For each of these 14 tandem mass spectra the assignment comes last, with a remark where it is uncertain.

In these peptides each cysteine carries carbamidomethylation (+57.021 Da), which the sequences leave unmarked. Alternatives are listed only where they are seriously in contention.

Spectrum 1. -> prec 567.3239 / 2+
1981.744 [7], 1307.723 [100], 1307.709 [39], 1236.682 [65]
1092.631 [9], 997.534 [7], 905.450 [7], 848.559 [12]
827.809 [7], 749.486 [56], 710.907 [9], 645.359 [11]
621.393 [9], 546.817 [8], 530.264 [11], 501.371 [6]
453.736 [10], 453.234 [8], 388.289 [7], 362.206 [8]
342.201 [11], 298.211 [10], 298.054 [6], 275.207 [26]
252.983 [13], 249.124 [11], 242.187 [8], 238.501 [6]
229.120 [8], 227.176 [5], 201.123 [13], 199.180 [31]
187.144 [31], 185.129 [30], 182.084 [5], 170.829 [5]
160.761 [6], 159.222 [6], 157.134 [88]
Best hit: unidentified
Observed mass: 1132.633 Da

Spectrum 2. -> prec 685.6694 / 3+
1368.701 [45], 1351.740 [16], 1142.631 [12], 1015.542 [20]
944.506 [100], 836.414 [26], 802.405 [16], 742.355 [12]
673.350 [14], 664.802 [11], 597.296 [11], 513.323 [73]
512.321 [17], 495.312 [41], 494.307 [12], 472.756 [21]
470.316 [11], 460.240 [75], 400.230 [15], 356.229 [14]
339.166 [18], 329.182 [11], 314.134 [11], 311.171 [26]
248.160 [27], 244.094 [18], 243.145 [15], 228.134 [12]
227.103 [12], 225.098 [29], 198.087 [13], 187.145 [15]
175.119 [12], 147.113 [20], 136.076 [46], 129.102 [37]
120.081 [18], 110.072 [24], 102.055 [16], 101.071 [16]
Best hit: no peptide assigned
Observed mass: 2053.986 Da

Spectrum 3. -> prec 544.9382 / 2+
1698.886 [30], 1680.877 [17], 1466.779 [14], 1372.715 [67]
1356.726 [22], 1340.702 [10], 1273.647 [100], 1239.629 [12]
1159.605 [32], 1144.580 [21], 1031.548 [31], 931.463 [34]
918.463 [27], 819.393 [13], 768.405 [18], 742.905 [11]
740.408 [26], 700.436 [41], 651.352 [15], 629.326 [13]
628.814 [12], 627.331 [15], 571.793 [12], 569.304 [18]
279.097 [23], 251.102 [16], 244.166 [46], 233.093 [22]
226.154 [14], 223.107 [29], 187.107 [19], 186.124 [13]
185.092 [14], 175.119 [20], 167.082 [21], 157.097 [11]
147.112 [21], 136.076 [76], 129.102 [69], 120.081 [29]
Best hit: unassigned
Observed mass: 1087.862 Da

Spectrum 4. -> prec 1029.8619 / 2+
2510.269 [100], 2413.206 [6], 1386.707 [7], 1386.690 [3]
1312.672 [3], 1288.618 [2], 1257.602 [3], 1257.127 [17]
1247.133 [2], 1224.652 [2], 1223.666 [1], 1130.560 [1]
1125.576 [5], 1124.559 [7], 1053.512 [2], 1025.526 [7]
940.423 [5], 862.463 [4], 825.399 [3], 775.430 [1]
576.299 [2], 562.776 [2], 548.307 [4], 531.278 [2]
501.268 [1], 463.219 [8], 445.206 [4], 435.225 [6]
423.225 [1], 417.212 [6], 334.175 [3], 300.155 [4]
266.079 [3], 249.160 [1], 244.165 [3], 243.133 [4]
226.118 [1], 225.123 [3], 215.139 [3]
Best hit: none found
Observed mass: 2057.709 Da

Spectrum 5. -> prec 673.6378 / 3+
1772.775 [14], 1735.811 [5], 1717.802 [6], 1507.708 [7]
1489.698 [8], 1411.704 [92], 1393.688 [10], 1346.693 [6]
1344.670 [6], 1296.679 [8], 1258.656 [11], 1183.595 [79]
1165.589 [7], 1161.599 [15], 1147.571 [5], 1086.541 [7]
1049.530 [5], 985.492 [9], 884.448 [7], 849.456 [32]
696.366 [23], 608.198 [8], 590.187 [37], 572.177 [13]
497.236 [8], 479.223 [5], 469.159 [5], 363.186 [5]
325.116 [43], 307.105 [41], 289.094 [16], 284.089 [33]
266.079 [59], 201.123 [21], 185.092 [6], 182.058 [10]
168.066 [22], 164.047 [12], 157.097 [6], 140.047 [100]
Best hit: no peptide assigned
Observed mass: 2017.892 Da

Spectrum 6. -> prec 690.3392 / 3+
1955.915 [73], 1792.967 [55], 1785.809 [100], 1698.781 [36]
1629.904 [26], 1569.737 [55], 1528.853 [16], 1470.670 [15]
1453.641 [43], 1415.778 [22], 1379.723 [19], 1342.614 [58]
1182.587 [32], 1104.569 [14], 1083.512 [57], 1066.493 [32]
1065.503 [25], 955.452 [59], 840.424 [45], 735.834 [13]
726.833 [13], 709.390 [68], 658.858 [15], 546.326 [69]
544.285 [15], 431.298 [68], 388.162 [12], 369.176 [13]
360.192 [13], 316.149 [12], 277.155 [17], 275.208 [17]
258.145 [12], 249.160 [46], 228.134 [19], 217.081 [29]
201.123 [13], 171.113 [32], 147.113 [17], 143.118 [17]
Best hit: no confident match
Observed mass: 2067.996 Da

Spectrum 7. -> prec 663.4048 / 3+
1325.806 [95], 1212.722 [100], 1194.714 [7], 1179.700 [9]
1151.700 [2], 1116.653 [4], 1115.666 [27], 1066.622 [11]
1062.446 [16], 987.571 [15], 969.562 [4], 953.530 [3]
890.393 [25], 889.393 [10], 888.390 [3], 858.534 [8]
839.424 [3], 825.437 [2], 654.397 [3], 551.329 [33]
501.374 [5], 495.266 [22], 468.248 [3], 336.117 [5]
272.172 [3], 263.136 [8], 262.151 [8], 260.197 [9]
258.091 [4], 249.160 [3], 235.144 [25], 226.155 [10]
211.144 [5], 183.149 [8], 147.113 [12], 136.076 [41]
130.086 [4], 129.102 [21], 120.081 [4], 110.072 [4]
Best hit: unassigned
Observed mass: 1987.193 Da

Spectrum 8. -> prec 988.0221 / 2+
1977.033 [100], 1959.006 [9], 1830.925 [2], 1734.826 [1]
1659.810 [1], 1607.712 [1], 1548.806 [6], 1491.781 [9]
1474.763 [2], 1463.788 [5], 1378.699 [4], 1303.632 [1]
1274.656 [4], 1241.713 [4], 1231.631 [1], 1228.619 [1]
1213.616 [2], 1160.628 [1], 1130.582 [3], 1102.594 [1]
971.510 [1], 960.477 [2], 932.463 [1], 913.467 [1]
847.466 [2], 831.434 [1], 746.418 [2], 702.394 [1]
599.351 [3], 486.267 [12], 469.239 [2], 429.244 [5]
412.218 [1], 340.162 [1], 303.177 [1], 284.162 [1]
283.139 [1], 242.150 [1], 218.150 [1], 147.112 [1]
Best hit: none found
Observed mass: 1974.030 Da

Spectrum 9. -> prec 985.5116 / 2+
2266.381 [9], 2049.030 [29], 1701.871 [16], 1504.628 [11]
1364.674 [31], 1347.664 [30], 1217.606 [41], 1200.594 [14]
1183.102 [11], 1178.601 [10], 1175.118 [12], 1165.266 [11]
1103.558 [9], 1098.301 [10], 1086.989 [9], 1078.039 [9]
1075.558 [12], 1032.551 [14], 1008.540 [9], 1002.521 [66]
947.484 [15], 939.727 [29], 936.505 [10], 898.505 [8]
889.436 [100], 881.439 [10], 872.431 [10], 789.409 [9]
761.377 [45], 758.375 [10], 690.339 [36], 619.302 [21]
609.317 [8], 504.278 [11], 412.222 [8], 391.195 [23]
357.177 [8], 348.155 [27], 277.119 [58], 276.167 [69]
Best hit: no reliable match
Observed mass: 1969.009 Da

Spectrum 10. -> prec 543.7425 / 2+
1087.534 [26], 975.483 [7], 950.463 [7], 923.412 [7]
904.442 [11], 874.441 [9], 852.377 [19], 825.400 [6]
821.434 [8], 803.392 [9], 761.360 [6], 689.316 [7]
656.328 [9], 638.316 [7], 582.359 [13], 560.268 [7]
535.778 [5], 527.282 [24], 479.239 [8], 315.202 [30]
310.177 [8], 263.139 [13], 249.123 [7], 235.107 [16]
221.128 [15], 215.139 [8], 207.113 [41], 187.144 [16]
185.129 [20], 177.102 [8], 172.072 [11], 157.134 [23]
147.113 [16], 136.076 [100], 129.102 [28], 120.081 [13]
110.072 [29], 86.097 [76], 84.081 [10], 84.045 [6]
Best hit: no peptide assigned
Observed mass: 1085.470 Da

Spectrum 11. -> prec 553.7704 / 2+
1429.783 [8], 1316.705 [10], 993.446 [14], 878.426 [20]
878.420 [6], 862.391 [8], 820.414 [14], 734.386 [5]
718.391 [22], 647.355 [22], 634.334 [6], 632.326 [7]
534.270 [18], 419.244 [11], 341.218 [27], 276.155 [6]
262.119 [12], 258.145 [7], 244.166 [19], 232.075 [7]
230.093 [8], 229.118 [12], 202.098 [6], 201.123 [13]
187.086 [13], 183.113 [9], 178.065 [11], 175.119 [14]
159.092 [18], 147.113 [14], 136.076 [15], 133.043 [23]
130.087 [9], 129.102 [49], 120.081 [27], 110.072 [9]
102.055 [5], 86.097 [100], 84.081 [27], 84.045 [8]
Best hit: unassigned
Observed mass: 1105.526 Da

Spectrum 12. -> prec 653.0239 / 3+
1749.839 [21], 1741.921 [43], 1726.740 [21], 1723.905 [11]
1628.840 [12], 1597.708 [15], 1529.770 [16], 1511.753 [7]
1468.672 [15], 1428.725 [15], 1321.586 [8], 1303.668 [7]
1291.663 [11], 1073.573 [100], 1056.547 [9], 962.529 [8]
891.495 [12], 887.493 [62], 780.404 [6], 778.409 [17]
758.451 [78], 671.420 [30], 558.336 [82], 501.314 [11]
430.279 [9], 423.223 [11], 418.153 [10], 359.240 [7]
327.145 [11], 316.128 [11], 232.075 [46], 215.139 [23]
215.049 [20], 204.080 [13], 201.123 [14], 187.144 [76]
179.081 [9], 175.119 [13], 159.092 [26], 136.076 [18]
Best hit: not identified
Observed mass: 1956.050 Da

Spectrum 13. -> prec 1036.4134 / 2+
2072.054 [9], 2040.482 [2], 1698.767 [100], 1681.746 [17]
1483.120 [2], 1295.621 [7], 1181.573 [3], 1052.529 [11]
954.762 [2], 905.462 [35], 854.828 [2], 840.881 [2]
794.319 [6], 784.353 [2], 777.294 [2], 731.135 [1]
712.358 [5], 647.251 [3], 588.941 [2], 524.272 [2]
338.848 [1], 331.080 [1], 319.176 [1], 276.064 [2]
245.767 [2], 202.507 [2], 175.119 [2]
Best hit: unknown
Observed mass: 2070.812 Da

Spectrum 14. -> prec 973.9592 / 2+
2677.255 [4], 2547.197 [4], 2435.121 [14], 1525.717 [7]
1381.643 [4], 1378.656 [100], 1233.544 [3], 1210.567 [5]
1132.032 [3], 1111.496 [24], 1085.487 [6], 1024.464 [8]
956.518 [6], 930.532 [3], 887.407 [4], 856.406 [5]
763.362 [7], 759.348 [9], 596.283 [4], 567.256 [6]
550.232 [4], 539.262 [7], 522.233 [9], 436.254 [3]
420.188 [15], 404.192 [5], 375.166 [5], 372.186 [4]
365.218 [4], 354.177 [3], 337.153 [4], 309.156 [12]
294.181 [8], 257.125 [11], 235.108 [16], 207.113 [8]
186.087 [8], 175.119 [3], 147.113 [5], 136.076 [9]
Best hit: unknown
Observed mass: 1945.904 Da

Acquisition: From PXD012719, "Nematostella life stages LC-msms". The sample under study is from Nematostella vectensis. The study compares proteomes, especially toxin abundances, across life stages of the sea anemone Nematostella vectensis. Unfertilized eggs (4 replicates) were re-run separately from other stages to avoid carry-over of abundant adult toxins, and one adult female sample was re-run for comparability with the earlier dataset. Protease for the digest: trypsin. Acquisition was done on Q Exactive. Charge deconvolution was applied to those fragments whose charge was readable.